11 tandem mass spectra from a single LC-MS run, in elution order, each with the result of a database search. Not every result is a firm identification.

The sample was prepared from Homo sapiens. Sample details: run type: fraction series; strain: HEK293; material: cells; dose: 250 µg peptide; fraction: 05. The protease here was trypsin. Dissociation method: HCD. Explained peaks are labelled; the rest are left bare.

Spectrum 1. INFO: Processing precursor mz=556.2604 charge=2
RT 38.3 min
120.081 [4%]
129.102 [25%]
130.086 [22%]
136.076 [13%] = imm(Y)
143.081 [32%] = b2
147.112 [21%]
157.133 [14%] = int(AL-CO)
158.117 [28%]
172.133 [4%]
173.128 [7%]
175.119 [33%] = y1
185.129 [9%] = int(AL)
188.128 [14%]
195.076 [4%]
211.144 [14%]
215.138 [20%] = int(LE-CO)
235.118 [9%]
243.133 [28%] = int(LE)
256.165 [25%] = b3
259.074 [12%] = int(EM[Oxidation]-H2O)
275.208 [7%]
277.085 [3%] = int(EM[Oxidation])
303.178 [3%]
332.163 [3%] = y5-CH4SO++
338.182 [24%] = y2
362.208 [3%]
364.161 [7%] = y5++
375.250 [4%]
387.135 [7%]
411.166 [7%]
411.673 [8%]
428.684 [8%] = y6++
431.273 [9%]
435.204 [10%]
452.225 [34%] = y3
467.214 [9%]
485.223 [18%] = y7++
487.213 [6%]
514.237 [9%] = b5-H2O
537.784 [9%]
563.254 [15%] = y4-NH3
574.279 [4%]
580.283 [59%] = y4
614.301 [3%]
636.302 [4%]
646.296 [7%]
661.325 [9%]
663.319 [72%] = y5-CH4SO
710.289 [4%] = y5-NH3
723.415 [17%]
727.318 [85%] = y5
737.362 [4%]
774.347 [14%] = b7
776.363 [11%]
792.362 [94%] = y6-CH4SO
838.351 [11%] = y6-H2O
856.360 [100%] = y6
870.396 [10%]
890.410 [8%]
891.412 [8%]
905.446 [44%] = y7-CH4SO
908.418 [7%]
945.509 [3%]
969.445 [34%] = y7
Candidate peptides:
- AALEM[Oxidation]QNYR - 0.99
Modifications: oxidation on M5
Backbone bonds with an ion: 7 of 8
Order not shown by the fragments: none

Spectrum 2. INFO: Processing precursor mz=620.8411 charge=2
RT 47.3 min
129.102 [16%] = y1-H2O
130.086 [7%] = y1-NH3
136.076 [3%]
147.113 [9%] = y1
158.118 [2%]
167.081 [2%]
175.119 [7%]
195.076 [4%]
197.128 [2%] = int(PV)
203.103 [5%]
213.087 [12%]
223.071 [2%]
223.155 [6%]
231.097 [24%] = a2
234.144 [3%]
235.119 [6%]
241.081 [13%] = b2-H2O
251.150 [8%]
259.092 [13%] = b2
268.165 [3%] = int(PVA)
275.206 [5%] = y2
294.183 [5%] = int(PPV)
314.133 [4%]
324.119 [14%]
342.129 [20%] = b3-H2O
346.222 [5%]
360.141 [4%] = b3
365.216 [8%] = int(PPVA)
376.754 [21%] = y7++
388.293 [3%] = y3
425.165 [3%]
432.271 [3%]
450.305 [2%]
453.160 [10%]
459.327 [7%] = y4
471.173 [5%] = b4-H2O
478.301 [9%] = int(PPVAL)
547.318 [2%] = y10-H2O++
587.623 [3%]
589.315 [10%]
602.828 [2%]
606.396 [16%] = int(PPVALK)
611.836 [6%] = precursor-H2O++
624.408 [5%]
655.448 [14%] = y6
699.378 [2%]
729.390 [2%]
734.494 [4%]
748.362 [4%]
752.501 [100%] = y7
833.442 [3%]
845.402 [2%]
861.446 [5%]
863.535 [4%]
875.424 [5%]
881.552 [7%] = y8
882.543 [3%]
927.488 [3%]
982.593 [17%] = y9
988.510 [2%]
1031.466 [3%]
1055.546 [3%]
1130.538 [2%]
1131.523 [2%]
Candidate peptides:
- EETQ[Deamidated]PPVALKK - 0.99
Modifications: deamidation on Q4
Backbone bonds with an ion: 8 of 10
Order not shown by the fragments: P6-V7

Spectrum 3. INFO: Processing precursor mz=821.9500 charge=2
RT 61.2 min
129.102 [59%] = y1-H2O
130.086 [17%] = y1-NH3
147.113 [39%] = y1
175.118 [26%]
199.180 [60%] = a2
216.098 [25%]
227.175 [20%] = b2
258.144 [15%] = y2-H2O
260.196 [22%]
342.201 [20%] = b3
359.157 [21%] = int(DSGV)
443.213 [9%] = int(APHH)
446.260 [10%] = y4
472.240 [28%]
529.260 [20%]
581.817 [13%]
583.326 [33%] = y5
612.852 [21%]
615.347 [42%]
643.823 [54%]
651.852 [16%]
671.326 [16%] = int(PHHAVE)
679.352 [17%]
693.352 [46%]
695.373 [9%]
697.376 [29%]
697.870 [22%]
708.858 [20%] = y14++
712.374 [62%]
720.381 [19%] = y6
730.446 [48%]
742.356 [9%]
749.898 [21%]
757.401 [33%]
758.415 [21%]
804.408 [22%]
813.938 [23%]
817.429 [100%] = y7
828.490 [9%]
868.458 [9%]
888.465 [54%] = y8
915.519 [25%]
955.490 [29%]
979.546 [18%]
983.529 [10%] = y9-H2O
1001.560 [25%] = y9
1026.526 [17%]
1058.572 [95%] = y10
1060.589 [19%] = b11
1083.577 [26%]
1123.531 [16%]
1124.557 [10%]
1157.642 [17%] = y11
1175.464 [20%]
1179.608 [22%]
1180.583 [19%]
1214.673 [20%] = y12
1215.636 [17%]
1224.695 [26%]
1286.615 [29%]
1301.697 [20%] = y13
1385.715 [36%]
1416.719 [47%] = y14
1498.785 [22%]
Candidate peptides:
- LIDSGVGLAPHHAVEK - 0.90
Modifications: none
Backbone bonds with an ion: 12 of 15
Order not shown by the fragments: A13-E15

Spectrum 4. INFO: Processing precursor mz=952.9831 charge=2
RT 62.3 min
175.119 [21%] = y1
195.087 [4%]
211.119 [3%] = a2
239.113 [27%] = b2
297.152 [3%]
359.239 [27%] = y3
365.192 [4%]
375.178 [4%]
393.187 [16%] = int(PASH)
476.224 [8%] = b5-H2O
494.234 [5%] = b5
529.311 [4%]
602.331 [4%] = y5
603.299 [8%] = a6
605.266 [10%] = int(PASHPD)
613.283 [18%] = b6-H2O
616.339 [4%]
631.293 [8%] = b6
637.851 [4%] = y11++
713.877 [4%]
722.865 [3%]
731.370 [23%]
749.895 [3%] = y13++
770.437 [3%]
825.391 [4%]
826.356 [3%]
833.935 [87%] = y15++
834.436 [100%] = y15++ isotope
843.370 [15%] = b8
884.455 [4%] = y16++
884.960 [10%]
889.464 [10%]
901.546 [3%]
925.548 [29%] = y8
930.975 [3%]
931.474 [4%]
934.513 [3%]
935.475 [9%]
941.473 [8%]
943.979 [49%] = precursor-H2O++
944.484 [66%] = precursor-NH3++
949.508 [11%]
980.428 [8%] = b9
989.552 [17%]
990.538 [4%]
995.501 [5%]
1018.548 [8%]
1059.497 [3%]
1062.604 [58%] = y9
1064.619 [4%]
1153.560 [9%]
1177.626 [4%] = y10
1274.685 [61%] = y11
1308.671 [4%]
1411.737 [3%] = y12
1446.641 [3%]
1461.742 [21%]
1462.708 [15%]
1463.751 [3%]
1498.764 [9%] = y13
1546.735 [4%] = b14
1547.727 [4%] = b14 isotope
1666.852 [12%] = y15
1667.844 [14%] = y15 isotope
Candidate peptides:
- HTPASHPDHPLLQDALR - 0.99
Modifications: none
Backbone bonds with an ion: 11 of 16
Order not shown by the fragments: P3-A4, P10-L12, Q13-D14, A15-L16

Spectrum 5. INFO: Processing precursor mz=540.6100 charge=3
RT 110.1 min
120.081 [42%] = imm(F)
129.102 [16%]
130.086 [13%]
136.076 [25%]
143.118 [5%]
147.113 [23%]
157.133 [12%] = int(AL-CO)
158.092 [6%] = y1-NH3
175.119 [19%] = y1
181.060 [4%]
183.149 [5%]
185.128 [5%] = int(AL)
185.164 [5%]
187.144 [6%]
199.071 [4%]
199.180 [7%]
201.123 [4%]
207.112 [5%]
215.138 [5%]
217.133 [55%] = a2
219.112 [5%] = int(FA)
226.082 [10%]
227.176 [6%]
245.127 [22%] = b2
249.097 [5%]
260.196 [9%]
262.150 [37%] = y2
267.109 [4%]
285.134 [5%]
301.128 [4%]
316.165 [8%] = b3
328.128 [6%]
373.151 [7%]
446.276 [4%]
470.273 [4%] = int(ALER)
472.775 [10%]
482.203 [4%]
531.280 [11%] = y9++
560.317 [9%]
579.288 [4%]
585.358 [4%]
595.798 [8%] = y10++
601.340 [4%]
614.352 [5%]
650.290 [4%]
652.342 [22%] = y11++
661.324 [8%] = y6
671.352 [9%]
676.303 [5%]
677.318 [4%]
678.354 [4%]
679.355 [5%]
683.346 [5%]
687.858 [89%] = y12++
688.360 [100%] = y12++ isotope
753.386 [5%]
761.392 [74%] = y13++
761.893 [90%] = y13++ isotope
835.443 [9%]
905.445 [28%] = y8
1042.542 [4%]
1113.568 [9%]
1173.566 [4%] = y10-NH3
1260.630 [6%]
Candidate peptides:
- PFALERPFGNVESR at M+1 - 0.90
Modifications: none
Backbone bonds with an ion: 9 of 13
Order not shown by the fragments: P7-F8, G9-E12

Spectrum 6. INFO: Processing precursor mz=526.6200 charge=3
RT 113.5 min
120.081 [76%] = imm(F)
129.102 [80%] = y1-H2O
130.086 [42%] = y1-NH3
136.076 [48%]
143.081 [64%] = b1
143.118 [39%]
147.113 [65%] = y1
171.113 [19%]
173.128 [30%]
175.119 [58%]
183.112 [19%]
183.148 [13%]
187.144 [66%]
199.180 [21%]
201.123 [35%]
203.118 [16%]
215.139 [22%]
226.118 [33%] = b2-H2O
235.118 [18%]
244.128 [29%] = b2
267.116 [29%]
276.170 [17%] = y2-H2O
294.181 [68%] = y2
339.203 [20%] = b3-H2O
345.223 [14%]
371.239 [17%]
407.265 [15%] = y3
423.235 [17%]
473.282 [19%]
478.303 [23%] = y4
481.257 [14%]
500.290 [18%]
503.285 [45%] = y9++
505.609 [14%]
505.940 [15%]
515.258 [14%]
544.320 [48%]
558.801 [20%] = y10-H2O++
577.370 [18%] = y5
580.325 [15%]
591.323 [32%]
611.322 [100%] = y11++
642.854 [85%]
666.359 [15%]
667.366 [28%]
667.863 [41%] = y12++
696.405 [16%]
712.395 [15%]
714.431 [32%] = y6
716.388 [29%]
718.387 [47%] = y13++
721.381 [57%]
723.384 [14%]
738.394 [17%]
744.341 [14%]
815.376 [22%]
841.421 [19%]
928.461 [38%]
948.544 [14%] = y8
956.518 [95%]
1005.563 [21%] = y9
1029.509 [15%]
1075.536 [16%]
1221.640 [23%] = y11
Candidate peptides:
- [Carbamyl]-VTLSEGPHHVALFK - 0.90
Modifications: carbamylation on the N-terminus
Backbone bonds with an ion: 11 of 13
Order not shown by the fragments: S4-E5, P7-H8

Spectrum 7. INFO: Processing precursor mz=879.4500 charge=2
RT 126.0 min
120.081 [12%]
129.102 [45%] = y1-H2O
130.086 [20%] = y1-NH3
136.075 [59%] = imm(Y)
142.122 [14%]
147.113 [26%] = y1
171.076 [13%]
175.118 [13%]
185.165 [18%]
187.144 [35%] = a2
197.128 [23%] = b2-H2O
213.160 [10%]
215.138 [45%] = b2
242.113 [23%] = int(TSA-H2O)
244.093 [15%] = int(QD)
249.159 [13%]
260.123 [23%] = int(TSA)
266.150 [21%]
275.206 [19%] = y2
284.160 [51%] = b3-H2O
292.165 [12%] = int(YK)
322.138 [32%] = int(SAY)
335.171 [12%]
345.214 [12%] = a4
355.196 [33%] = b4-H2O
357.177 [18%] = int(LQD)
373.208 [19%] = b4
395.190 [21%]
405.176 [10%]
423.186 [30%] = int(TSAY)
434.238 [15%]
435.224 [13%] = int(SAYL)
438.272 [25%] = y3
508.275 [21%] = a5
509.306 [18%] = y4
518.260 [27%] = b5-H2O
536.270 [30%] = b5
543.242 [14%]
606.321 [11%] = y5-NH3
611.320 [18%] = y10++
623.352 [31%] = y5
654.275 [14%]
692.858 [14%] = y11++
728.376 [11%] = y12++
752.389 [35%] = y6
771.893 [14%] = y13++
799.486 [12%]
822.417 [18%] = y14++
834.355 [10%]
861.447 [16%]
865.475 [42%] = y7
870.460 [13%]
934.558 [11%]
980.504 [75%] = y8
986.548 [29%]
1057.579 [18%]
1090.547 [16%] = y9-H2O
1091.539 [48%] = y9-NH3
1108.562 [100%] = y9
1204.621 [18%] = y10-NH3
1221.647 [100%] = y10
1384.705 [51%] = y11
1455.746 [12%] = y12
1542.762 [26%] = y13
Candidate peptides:
- ITSAYLQDIENAYKK at M+1 - 0.90
Modifications: none
Backbone bonds with an ion: 14 of 14
Order not shown by the fragments: none

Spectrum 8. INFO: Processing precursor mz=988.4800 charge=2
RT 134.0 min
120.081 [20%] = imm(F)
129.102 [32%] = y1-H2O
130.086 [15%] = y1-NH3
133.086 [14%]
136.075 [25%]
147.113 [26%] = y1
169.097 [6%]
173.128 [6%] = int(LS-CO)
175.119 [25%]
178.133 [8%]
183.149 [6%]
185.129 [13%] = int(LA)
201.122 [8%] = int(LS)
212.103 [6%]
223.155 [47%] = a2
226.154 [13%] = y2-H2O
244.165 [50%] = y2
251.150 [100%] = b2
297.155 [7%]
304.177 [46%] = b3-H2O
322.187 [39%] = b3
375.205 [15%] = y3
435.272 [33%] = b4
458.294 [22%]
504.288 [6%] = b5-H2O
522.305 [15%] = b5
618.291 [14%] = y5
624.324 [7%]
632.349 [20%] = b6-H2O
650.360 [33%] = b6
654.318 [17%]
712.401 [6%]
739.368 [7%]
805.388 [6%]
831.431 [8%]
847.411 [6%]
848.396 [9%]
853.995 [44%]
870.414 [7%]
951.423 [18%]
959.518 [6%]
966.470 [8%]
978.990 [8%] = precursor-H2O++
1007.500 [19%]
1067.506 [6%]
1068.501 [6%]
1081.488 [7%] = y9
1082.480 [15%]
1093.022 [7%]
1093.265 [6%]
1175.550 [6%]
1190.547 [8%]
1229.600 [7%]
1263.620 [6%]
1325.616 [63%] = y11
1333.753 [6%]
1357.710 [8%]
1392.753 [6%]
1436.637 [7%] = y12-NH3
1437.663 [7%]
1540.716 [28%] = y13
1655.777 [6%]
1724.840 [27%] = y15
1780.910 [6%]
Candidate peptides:
- HLALSQPFSFTQQDMPK at M+1 - 0.90
Modifications: none
Backbone bonds with an ion: 10 of 16
Order not shown by the fragments: H1-L2, P7-F8, S9-Q12, Q13-D14

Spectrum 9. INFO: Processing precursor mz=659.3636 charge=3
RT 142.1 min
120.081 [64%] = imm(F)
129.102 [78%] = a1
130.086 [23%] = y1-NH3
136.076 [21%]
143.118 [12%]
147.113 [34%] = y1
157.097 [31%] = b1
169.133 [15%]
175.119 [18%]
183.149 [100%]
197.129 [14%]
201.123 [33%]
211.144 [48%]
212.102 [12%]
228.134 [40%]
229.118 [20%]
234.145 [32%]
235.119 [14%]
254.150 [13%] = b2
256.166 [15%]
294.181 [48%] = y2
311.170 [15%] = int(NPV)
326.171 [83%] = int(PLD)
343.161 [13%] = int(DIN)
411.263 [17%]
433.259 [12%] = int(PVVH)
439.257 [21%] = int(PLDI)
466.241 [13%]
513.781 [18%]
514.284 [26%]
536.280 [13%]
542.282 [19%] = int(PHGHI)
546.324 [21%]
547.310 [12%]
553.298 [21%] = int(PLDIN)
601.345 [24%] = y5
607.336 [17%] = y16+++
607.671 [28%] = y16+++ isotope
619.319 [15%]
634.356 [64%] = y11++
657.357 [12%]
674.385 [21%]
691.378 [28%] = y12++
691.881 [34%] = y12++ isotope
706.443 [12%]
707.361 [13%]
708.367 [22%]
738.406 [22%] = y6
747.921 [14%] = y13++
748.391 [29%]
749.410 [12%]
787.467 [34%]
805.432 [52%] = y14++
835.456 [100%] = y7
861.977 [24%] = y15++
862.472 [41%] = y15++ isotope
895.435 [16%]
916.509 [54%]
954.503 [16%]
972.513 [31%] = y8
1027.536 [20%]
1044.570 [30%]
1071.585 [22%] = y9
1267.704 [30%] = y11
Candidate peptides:
- [Carbamyl]-LPLDINPVVHPHGHIFK - 0.99
Modifications: carbamylation on the N-terminus
Backbone bonds with an ion: 13 of 16
Order not shown by the fragments: P7-V8, G13-I15

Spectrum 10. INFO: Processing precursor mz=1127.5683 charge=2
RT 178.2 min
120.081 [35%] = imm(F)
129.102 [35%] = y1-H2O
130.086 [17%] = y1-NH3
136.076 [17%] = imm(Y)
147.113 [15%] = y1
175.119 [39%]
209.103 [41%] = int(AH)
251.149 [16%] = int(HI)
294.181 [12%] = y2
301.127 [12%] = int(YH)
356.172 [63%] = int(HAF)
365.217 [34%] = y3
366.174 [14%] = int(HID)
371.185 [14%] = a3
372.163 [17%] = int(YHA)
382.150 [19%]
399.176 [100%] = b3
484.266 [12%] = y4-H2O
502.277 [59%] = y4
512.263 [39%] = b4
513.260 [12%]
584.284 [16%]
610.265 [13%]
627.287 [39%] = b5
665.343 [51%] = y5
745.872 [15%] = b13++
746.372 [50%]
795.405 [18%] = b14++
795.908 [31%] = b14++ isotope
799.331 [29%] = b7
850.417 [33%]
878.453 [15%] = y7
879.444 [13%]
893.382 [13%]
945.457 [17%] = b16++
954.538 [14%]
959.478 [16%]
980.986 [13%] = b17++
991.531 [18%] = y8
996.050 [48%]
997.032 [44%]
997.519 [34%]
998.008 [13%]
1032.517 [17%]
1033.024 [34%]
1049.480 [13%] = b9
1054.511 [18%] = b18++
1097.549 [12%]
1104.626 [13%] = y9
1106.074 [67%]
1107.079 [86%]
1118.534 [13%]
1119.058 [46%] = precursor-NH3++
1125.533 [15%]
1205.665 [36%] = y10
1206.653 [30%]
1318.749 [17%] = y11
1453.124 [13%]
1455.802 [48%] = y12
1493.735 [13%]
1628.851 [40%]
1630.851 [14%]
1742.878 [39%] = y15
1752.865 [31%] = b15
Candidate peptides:
- [Carbamyl]-FAHIDGDHLTLLNVYHAFK - 0.99
Modifications: carbamylation on the N-terminus
Backbone bonds with an ion: 15 of 18
Order not shown by the fragments: F1-H3, G6-D7

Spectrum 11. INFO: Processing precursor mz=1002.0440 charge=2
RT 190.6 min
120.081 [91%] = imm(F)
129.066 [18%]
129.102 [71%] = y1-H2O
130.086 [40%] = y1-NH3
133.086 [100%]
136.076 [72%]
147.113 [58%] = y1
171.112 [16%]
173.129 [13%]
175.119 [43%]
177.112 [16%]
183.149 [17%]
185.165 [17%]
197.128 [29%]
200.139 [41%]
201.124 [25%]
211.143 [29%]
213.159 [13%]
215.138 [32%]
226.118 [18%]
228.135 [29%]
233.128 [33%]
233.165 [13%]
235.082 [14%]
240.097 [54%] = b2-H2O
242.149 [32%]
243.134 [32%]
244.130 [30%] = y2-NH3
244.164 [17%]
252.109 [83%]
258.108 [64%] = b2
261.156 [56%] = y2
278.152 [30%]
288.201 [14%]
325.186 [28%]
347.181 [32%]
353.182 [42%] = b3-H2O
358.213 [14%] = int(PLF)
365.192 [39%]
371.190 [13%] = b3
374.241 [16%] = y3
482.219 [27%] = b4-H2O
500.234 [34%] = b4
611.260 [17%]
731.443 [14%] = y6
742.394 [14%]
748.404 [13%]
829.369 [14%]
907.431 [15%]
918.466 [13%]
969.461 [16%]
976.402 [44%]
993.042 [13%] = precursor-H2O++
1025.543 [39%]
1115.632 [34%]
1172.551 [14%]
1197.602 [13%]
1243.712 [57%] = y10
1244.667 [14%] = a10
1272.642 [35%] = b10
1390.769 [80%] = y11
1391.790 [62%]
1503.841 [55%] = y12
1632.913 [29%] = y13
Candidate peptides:
- EQLELFQ[Deamidated]NIRPLFINK - 0.80
- EQLELFQN[Deamidated]IRPLFINK - 0.15
The doubt is over which residue is modified.